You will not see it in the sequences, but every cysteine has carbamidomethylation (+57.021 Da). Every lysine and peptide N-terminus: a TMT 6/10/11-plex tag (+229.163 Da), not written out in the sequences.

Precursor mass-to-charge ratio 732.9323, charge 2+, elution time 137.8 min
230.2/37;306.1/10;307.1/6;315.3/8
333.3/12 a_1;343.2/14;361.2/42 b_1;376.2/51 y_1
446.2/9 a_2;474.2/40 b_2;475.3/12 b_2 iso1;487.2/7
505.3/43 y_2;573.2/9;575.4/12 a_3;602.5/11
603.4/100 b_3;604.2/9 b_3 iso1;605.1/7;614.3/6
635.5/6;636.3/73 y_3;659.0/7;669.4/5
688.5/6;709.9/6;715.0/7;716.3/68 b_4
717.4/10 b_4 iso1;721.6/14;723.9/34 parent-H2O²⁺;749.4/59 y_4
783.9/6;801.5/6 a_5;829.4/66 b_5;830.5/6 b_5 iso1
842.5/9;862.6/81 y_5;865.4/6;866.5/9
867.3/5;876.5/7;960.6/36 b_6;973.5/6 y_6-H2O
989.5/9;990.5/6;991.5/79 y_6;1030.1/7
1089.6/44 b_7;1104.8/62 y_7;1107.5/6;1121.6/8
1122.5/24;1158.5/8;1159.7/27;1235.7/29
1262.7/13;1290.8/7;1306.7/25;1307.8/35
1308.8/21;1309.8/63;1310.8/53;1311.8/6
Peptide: MLELLMEK [very strong]
Formula: C60[13C]8H119N11[15N]2O17S2 | Mass error: +0.2 ppm | Matched intensity: 63% | Bond coverage: 7 of 7 | Order not shown by the fragments: none

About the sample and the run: Species of origin: Paratrimastix pyriformis. Experimental condition: material: cells; tmt channels: differential centrifugation subcellular fractions (LOPIT). Peptides were generated by digestion with trypsin. Spectra were acquired by CID fragmentation; the instrument was Orbitrap Fusion. Fragment masses are of low resolution, good to about 0.5 m/z.